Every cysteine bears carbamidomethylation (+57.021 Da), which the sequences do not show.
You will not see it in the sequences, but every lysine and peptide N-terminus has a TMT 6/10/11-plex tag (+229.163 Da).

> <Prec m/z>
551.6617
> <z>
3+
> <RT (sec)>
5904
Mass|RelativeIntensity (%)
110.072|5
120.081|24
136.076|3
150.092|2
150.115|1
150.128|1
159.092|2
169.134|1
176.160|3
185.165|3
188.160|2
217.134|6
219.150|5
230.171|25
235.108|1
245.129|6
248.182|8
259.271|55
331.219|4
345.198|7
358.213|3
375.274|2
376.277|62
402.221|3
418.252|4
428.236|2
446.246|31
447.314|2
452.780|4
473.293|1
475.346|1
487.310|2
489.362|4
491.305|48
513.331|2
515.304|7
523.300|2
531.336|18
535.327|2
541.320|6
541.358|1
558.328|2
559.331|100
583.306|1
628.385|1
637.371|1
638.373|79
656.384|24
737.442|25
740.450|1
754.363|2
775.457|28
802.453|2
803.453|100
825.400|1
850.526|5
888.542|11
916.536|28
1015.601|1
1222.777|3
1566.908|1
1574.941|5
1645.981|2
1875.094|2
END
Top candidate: DTIPFLVFDK [99%]
Formula: C74[13C]8H127N13[15N]2O20
Monoisotopic mass: 1651.9591 Da
Precursor error: +2.5 ppm
Protein: Spore coat protein Y (cotY, Q08311)
Taxon: Bacillus subtilis
Measured neutral mass: 1651.963 Da
Peak labels: y1 376.277 | y2 491.305 | y3 638.373 | y4 737.442 | y5 850.526 | b1 345.198 | b2 446.246 | b3 559.331 | b4 656.384 | b5 803.453 | b6 916.536 | b7 1015.601 | y2-H2O 473.293 | b2-H2O 428.236 | b3-H2O 541.320 | a2 418.252 | a3 531.336 | a4 628.385 | a5 775.457 | a6 888.542 | int. PF-CO 217.134 | int. PF 245.129 | int. IPF 358.213 | imm. F 120.081 | cleaved tag 230.171

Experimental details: Sample: Bacillus subtilis PY79. Recorded for this sample: strain: PY79; material: mature spores; extract: high pH reversed-phase peptide fraction; fraction: 6. For digestion, trypsin was used. The data come from Orbitrap Fusion.